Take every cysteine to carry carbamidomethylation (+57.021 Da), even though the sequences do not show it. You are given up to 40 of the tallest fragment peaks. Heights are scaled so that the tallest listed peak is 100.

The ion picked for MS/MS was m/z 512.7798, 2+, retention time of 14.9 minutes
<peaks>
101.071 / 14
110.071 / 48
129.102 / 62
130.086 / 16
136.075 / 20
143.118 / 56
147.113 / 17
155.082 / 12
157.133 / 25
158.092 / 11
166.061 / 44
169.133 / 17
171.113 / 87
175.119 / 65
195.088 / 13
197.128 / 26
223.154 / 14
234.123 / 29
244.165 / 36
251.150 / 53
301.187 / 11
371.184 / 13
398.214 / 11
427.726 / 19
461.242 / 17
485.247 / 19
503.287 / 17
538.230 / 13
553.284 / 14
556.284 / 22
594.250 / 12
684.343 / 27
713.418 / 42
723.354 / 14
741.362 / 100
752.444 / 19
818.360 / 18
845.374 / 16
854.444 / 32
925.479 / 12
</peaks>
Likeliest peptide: VALGGAASGHGK - 99%
Monoisotopic mass: 1023.5461 Da
Error: -1.1 ppm
Matched intensity: 51%
Bonds covered: 8 of 11
Measured neutral mass: 1023.545 Da
Residues the ladder does not order: G5-A6, G9-G11
Peak annotations:
110.071: imm. H
129.102: y1-H2O
130.086: y1-NH3
143.118: a2
147.113: y1
171.113: b2
195.088: int GH
371.184: y9^2+
398.214: y4
427.726: y10^2+
485.247: y5
556.284: y6
684.343: y8
723.354: y9-H2O
741.362: y9
854.444: y10
925.479: y11

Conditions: The sample derives from Homo sapiens. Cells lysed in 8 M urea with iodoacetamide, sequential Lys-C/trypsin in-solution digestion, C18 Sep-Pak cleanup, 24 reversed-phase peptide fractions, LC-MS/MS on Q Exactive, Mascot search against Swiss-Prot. Experimental condition: run type: fraction series; strain: MHCC97H; material: cells; health: hepatocellular carcinoma; method: Q Exactive, data-dependent LC-MS/MS. The fragments were produced by HCD.